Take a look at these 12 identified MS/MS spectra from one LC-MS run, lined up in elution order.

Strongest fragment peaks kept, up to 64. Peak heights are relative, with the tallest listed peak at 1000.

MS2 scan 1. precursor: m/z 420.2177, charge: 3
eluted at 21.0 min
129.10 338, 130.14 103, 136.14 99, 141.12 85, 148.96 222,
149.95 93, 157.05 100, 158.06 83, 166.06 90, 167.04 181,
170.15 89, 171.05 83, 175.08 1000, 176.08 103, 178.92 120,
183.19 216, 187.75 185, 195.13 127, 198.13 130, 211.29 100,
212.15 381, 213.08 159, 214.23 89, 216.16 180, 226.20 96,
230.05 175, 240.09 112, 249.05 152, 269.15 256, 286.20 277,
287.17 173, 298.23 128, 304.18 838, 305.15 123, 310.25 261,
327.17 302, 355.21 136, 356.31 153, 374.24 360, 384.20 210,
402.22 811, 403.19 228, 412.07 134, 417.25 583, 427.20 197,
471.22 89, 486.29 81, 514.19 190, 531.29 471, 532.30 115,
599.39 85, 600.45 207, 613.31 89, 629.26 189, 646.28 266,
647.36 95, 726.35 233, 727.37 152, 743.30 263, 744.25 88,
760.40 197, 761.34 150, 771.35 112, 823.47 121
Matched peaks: 175.08 (y1 +R), 304.18 (y2 +E), 417.25 (y3 +I), 531.29 (y4 +N), 646.28 (y5 +D), 760.40 (y6 +N), 216.16 (b2 +KS), 402.22 (b4 +SV), 613.31 (b6 +PN), 198.13 (b2-H2O), 384.20 (b4-H2O), 374.24 (a4), 403.19 (b4+i), 532.30 (y4+i), 647.36 (y5+i)
Interpretation: KSSVPNDNIER, near certain
Calculated mass: 1257.6313 Da
Precursor error: -0.0 ppm
Protein's organism: Mycolicibacterium smegmatis

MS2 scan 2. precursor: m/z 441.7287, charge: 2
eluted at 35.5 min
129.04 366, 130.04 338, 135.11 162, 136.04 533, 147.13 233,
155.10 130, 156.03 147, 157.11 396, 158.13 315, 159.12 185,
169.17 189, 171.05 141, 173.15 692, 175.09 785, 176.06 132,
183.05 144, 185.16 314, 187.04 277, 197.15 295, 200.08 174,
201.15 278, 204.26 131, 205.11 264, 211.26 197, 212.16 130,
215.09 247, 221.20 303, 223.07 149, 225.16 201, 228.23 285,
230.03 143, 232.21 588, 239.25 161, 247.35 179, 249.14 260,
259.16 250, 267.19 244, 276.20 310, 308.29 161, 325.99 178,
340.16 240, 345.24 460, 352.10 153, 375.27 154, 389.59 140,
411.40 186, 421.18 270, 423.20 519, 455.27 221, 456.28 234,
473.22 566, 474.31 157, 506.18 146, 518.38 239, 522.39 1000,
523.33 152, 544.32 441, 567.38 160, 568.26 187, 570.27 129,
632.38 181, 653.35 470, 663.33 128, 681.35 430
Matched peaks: 175.09 (y1 +R), 276.20 (y2 +T), 423.20 (y3 +F), 522.39 (y4 +V), 653.35 (y5 +M), 129.04 (b2 +GA), 230.03 (b3 +T), 157.11 (y1-H2O), 259.16 (y2-NH3), 523.33 (y4+i)
Interpretation: GATMVFTR, near certain
Calculated mass: 881.4429 Da
Precursor error: -0.1 ppm

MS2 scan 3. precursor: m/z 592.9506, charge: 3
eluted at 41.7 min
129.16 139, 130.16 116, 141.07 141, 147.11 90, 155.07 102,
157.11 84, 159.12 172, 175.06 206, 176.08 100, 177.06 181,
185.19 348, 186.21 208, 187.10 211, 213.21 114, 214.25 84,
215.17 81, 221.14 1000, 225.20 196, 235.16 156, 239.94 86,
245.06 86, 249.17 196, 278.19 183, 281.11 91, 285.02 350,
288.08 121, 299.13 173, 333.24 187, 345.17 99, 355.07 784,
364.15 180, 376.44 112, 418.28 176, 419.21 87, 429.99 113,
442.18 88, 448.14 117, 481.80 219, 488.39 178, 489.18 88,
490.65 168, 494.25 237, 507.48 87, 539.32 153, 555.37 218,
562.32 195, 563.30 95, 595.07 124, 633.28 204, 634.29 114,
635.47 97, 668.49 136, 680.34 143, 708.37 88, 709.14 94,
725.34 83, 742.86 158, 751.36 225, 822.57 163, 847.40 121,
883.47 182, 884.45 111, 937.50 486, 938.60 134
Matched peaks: 175.06 (y1 +R), 418.28 (y3 +GW), 668.49 (y5 +LH), 708.37 (b7), 355.07 (b7^2), 709.14 (b14^2), 157.11 (y1-H2O), 141.07 (a2), 278.19 (a3 or y4^2), 555.37 (y4 or b11^2), 680.34 (b13^2 or a7), 159.12 (imm(W))
Interpretation: APHSPM[+15.9949]AGTGWLHGWR, very likely
Calculated mass: 1775.8314 Da
Precursor error: -0.8 ppm
Protein's organism: Mycolicibacterium smegmatis

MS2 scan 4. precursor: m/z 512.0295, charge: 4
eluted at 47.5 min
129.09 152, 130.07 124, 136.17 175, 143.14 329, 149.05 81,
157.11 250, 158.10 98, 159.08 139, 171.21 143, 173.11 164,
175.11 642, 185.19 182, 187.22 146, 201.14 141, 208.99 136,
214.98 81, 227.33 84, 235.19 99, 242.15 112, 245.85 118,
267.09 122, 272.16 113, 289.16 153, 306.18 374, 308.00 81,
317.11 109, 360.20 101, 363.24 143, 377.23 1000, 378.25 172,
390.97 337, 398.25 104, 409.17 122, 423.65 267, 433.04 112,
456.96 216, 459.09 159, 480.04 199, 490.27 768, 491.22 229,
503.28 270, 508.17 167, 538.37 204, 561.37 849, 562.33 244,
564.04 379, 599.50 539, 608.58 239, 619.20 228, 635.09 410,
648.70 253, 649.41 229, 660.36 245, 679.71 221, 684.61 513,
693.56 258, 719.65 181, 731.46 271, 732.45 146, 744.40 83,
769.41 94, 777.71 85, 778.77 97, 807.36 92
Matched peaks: 175.11 (y1 +R), 306.18 (y2 +M), 377.23 (y3 +A), 490.27 (y4 +L), 245.85 (y4^2), 561.37 (y5 +A), 660.36 (y6 +V), 731.46 (y7 +A), 201.14 (b2 +EA), 272.16 (b3 +A), 409.17 (b4 +H), 608.58 (b11^2), 693.56 (b13^2 +VA), 157.11 (y1-H2O), 289.16 (y2-NH3), 360.20 (y3-NH3), 564.04 (b10-H2O^2), 599.50 (b11-H2O^2), 684.61 (b13-H2O^2), 173.11 (a2), 378.25 (y3+i), 491.22 (y4+i), 562.33 (y5+i), 732.45 (y7+i)
Interpretation: EAAHEVIKEHAVAVALAMR, near certain
Calculated mass: 2044.0888 Da
Precursor error: +0.1 ppm
Protein's organism: Mycolicibacterium smegmatis

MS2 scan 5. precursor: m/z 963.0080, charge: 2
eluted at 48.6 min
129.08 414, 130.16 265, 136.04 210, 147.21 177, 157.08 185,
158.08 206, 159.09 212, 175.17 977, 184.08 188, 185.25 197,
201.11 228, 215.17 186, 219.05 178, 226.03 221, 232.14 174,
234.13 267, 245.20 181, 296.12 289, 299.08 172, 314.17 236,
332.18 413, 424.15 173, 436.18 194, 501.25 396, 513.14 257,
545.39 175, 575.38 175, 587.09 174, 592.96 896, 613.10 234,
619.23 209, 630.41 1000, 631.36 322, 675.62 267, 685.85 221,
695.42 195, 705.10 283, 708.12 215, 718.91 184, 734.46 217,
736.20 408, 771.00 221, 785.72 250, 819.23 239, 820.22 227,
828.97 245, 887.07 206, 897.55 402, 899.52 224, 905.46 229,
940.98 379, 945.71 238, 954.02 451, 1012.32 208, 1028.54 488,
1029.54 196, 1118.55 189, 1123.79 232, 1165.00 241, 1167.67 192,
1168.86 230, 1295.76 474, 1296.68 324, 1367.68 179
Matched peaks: 175.17 (y1 +R), 501.25 (y5), 630.41 (y6 +E), 1028.54 (y10), 592.96 (y11^2 +R), 771.00 (y15^2), 201.11 (b2 +VT), 314.17 (b3 +L), 897.55 (b9), 1123.79 (b11 +PE), 1295.76 (b13 +GD), 157.08 (y1-H2O), 1367.68 (y13-NH3), 954.02 (prec-H2O^2), 631.36 (y6+i), 1029.54 (y10+i), 1296.68 (b13+i)
Interpretation: VTLAGVAERPEGDELAAAR, near certain
Calculated mass: 1924.0014 Da
Precursor error: +0.0 ppm
Protein's organism: Mycolicibacterium smegmatis

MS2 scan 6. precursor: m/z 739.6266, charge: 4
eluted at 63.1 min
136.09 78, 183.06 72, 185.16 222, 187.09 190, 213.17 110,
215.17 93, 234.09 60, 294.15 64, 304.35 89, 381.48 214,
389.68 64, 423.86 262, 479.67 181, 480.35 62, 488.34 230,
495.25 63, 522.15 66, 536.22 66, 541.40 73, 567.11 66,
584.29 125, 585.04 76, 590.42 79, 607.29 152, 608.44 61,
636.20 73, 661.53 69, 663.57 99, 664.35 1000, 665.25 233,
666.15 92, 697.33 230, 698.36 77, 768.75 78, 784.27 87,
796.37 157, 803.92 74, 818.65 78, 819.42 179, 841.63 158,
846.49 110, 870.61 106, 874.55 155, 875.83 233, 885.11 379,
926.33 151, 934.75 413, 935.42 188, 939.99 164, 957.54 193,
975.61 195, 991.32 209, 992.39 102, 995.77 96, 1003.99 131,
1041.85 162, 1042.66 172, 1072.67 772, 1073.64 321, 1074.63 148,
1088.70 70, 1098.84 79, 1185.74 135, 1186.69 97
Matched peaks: 234.09 (y2 +SK), 541.40 (y5 +PPL), 1072.67 (y9), 1185.74 (y10 +L), 841.63 (y14^2), 885.11 (y15^2 +S), 934.75 (y16^2 +V), 1041.85 (y18^2 +TI), 187.09 (b3^2 +RSE), 536.22 (b4 +Y), 607.29 (b5 +A), 304.35 (b5^2), 664.35 (b6 +G), 381.48 (b7^2 +P), 874.55 (b8 +I), 1088.70 (b10 +TI), 870.61 (b23^3), 846.49 (a8), 488.34 (b9^2 or y8^2), 957.54 (b9-H2O or y8-H2O), 975.61 (y8 or b9), 991.32 (y17^2 or b18^2), 136.09 (imm(Y)), 608.44 (b5+i), 665.25 (b6+i), 1073.64 (y9+i), 1186.69 (y10+i)
Interpretation: RSEYAGPITIVSDEDHLPYDRPPLSK, near certain
Calculated mass: 2954.4774 Da
Precursor error: -0.0 ppm
Protein's organism: Mycolicibacterium smegmatis

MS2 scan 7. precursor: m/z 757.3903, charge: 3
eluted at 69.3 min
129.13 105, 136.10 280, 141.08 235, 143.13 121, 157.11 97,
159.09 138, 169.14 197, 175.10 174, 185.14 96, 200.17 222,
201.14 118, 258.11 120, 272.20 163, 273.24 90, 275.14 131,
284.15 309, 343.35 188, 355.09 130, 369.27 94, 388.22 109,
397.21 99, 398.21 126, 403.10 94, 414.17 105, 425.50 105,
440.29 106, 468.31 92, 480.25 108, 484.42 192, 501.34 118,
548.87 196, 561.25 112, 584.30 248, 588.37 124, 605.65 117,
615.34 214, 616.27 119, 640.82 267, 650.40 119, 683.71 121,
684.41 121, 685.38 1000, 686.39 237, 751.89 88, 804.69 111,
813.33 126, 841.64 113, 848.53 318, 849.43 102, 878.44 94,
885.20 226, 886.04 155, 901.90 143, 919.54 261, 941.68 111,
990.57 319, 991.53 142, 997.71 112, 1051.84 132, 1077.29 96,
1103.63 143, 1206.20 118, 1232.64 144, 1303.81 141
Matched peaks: 175.10 (y1 +R), 501.34 (y4 +VQV), 588.37 (y5 +S), 685.38 (y6 +P), 343.35 (y6^2), 848.53 (y7 +Y), 919.54 (y8 +A), 990.57 (y9 +A), 1103.63 (y10 +L), 1232.64 (y11 +E), 1303.81 (y12 +A), 901.90 (y17^2), 1051.84 (y20^2 +ADL), 169.14 (b2 +AP), 355.09 (b4 +AD), 468.31 (b5 +L), 584.30 (b12^2), 640.82 (b13^2 +L), 157.11 (y1-H2O), 684.41 (b7-H2O), 141.08 (a2), 440.29 (a5), 484.42 (b10^2 or y4-NH3), 136.10 (imm(Y)), 686.39 (y6+i), 849.43 (y7+i), 991.53 (y9+i)
Interpretation: APADLYAAGHAELAAYPSVQVR, near certain
Calculated mass: 2269.1491 Da
Precursor error: -0.0 ppm
Protein's organism: Mycolicibacterium smegmatis

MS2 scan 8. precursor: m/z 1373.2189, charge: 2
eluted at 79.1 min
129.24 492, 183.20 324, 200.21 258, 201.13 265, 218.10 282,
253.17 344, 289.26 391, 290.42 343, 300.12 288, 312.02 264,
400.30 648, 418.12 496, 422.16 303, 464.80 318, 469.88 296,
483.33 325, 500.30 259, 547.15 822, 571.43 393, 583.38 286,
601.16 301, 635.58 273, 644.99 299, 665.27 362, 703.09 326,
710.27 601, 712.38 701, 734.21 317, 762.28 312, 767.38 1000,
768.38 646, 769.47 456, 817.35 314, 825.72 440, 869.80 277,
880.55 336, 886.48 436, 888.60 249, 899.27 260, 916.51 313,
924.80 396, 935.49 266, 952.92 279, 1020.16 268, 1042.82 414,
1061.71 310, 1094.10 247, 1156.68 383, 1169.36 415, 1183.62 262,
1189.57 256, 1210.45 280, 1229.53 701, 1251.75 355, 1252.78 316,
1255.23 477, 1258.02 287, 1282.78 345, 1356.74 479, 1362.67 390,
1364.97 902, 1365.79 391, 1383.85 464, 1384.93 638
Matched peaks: 218.10 (y2 +AK), 289.26 (y3 +A), 418.12 (y4 +E), 547.15 (y5 +E), 710.27 (y6 +Y), 767.38 (y7 +G), 880.55 (y8 +I), 1362.67 (y13), 583.38 (b5), 712.38 (b6 +E), 886.48 (b8 +SS), 1183.62 (b11 +PSI), 1282.78 (b12 +V), 1383.85 (b13 +T), 200.21 (y2-H2O), 201.13 (y2-NH3), 253.17 (b2-NH3), 768.38 (y7+i)
Interpretation: LRELAESSPSIVTPLNSAIGYEEAAK, near certain
Calculated mass: 2744.4232 Da
Precursor error: +0.0 ppm
Protein's organism: Mycolicibacterium smegmatis

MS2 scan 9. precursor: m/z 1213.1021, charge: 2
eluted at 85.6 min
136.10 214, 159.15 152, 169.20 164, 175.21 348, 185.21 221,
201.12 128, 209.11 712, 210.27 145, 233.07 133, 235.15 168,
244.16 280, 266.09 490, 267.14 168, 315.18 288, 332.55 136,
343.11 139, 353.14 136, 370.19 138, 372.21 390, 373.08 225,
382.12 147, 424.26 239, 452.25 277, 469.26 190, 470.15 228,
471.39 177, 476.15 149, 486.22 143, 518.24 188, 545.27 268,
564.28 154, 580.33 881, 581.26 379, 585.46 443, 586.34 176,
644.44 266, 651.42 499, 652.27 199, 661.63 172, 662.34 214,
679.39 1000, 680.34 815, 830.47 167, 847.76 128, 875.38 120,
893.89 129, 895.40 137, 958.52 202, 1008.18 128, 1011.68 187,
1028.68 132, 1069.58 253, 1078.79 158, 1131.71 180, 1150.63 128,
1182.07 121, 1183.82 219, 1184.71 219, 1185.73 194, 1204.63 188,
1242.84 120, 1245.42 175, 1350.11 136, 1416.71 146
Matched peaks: 175.21 (y1 +R), 585.46 (y5), 1183.82 (y11), 209.11 (b2 +AH), 266.09 (b3 +G), 452.25 (b4 +W), 580.33 (b5 +Q), 679.39 (b6 +V), 662.34 (b6-NH3), 830.47 (b8-NH3), 424.26 (a4), 651.42 (a6), 1069.58 (y10-NH3 or b20^2), 136.10 (imm(Y)), 159.15 (imm(W)), 581.26 (b5+i), 586.34 (y5+i)
Interpretation: AHGWQVPAYTMPEGAEDVVVLR, near certain
Calculated mass: 2424.1896 Da
Precursor error: +0.0 ppm

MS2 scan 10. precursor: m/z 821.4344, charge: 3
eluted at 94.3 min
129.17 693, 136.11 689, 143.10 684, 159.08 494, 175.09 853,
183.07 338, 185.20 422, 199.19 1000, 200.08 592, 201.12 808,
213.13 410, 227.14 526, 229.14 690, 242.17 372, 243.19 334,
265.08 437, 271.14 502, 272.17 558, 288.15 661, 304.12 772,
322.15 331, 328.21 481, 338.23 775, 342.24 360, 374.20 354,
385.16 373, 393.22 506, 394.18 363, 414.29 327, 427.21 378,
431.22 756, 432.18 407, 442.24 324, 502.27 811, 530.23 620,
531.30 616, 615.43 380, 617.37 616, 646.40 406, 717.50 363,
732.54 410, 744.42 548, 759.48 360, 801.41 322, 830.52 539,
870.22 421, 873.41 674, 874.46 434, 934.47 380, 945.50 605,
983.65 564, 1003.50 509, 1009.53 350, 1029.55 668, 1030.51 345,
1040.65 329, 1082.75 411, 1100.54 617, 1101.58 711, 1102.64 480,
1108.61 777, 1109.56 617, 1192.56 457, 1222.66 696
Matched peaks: 175.09 (y1 +R), 374.20 (y3 +QA), 431.22 (y4 +G), 502.27 (y5 +A), 615.43 (y6 +L), 744.42 (y7 +E), 873.41 (y8 +E), 1029.55 (y10 +GV), 1100.54 (y11 +A), 801.41 (y17^2), 227.14 (b2 +LI), 1192.56 (b12), 717.50 (b15^2 +GIA), 199.19 (a2), 136.11 (imm(Y)), 874.46 (y8+i), 1030.51 (y10+i)
Interpretation: LIVSSYQAVSGSGIAGVEELAGQAR, near certain
Calculated mass: 2461.2813 Da
Precursor error: +0.0 ppm
Protein's organism: Mycolicibacterium smegmatis

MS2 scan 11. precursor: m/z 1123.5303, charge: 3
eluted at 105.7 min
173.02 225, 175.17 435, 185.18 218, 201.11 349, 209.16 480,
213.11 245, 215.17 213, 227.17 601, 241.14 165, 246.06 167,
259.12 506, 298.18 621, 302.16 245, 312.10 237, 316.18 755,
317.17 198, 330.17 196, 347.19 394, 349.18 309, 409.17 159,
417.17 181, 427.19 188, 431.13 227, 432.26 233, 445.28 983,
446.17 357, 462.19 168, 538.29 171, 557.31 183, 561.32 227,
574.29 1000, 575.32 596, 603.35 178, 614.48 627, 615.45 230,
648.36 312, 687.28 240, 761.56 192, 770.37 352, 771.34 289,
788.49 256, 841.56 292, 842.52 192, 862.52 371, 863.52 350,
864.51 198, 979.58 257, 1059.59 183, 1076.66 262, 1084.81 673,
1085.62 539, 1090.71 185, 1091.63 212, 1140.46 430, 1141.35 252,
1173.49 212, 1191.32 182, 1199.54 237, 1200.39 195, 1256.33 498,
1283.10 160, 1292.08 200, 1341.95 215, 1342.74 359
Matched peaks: 175.17 (y1 +R), 246.06 (y2 +A), 347.19 (y3 +T), 462.19 (y4 +D), 561.32 (y5 +V), 648.36 (y6 +S), 761.56 (y7 +L), 862.52 (y8 +T), 1090.71 (y10 +LD), 603.35 (y11^2 +D), 1084.81 (y19^2), 1199.54 (y21^2 +TQ), 1341.95 (y24^2 +TAL), 316.18 (b3 +[+42.0106]-TTA), 445.28 (b4 +E), 574.29 (b5 +E), 687.28 (b6 +I), 788.49 (b7 +T), 1140.46 (b20^2), 330.17 (y3-NH3), 227.17 (b2-H2O), 298.18 (b3-H2O), 427.19 (b4-H2O), 770.37 (b7-H2O), 446.17 (b4+i)
Interpretation: [+42.0106]-TTAEEITALTQPNHPDDWTDLDTLSVDTAR, near certain
Calculated mass: 3367.5692 Da
Precursor error: -0.0 ppm
Protein's organism: Mycolicibacterium smegmatis

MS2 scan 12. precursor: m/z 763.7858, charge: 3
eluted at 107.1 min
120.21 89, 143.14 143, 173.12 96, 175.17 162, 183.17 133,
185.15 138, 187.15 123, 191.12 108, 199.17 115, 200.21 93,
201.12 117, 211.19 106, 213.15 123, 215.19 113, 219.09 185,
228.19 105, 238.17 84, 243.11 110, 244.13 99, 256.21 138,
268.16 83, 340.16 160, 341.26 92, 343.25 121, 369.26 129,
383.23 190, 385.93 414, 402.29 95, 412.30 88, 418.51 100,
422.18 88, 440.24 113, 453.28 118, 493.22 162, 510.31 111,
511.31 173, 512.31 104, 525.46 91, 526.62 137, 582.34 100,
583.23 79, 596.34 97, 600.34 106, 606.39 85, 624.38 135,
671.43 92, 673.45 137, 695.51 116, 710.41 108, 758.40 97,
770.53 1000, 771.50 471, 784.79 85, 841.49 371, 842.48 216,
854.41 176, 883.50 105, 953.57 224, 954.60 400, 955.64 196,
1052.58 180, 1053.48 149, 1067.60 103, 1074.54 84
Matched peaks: 402.29 (y4), 673.45 (y7 +GTL), 770.53 (y8 +P), 385.93 (y8^2), 841.49 (y9 +A), 954.60 (y10 +L), 1067.60 (y11 +L), 268.16 (b3 +GIP), 510.31 (b5 +LE), 143.14 (a2), 771.50 (y8+i), 842.48 (y9+i), 955.64 (y10+i)
Interpretation: GIPLELAGESGVVLLAPGTLAALK, very likely
Calculated mass: 2288.3355 Da
Precursor error: +0.0 ppm
Protein's organism: Mycolicibacterium smegmatis

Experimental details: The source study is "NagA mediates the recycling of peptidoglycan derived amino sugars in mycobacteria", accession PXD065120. The sample under study is from Mycolicibacterium smegmatis. Sample details: material: whole cells; medium: Middlebrook 7H9; time: mid-exponential phase (OD600 0.8); genotype: wild type. Digest: trypsin. Run on Orbitrap Fusion. Low-resolution MS/MS; allow 0.5 m/z on fragment masses.